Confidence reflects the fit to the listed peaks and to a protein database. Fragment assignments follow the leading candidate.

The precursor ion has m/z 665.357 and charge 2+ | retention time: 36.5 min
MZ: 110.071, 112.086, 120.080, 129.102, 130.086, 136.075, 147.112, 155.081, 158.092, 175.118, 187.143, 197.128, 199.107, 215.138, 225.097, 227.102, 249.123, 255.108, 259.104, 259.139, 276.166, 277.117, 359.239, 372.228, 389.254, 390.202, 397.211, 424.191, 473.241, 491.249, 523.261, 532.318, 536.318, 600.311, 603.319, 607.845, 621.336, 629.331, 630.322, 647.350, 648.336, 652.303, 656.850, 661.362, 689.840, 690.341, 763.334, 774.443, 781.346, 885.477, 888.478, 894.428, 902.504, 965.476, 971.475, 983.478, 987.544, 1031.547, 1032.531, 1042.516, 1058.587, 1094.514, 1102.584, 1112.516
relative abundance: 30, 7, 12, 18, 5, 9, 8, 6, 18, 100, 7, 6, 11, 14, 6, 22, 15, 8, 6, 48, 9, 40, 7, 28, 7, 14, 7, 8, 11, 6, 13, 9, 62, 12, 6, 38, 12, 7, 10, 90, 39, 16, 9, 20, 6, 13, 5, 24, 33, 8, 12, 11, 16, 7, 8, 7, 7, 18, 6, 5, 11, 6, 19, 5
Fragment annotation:
m/z 175.118: y1
m/z 359.239: y3
m/z 888.478: y8
m/z 987.544: y9
m/z 1058.587: y10
m/z 607.845: y11^2
m/z 971.475: b9
m/z 1042.516: b10
m/z 158.092: y1-NH3
m/z 255.108: b2-NH3
m/z 656.850: prec-NH3^2
m/z 112.086: R-NH3 immonium
Sequence: DRAVSELAEALR
Reliability: 99%
PTMs: none | Intensity explained: 22% | Bonds covered: 7 of 11 | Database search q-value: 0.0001 | Protein match: Disks large homolog 5 (DLG5, Q8TDM6) | Protein positions: 552-563 | Residues the ladder does not order: S5-E9

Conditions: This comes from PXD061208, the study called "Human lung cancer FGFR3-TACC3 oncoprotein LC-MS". The sample is from Homo sapiens. Recorded for this sample: strain: A549; material: cell lysate immunoprecipitate; genotype: FGFR3 overexpression; extract: anti-FLAG immunoprecipitation. Peptides were produced with trypsin as the protease. Note that the data were acquired on Orbitrap Exploris 480 with HCD fragmentation.